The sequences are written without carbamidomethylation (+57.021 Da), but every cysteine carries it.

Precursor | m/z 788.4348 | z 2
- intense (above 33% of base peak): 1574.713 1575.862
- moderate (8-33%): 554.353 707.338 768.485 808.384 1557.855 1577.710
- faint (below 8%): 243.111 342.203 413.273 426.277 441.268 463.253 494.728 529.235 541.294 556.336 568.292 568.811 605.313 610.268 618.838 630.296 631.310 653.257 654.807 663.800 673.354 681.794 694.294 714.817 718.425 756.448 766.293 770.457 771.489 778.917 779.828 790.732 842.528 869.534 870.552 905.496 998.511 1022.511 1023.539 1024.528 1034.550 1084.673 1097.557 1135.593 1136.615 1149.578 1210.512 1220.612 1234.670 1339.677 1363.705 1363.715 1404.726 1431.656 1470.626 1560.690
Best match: LVEVIK[+86.0368]TPM[+15.9949]TSQK
Estimated probability: 0.90
Alternatives: -
Elemental formula: C69H122N16O23S; Monoisotopic mass: 1574.8589 Da; Backbone bonds with an ion: 7 of 12; Protein: Hydroxyacyl-coenzyme A dehydrogenase, mitochondrial (Hadh, Q61425); Organism: Mus musculus
Peak assignments: 1575.86 (precursor), 808.38 (y7), 707.34 (y6), 768.49 (b6), 554.35 (b5), 869.53 (b7), 441.27 (b4), 1022.51 (y8), 1363.72 (y11), 342.20 (b3), 556.34 (internal-EVIK[+86.0368]), 1135.59 (y9), 463.25 (y4), 673.35 (y11-H2O(2+)), 413.27 (a4), 1234.67 (y10)

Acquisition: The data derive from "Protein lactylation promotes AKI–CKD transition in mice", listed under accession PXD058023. Source species: Mus musculus. The sample: material: kidney. The proteins underwent trypsin digestion. Note that the instrument was timsTOF Pro. Multiply charged fragments may be listed at their singly charged m/z, since the data were charge-deconvoluted.